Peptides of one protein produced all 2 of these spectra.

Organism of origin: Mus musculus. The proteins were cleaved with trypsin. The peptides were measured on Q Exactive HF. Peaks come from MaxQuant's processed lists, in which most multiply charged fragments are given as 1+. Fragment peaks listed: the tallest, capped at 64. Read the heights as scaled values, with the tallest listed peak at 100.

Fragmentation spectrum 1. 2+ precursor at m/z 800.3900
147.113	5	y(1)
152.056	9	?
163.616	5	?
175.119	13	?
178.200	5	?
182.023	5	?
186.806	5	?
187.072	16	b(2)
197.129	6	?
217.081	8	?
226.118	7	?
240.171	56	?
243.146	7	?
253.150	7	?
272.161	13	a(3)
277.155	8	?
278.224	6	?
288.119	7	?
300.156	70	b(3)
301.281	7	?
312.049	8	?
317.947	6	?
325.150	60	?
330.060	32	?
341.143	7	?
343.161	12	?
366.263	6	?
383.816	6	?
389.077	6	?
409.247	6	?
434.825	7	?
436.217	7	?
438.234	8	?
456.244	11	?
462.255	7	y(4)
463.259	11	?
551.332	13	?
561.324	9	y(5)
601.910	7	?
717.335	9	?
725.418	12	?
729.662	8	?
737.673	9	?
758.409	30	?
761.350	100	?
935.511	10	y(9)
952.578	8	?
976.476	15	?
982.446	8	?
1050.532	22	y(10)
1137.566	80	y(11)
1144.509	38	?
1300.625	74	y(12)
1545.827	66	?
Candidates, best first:
1. DAIYSDSSSLVSDLK (99%)

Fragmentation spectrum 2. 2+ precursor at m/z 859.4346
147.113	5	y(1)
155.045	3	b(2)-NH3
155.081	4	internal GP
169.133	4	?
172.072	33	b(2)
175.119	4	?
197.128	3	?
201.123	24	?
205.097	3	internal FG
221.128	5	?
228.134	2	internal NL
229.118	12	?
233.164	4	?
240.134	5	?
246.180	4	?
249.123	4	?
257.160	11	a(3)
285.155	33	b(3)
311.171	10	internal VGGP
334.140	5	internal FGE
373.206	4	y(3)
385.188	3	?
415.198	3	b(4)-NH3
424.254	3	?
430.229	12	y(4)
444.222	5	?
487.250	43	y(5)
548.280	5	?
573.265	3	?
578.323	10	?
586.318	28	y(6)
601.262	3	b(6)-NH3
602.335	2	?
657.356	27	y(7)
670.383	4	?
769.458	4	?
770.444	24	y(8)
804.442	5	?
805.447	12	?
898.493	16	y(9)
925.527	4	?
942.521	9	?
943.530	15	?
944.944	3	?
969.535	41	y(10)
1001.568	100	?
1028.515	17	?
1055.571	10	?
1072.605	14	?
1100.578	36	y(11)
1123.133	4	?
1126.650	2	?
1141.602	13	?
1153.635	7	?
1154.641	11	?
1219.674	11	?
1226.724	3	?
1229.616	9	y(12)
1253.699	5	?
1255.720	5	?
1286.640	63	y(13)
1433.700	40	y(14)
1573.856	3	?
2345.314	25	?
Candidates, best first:
1. GNLFGEMAQLAVGGPEK (99%)

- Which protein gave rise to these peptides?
  E3 ubiquitin-protein ligase MYCBP2 (Mycbp2, Q7TPH6).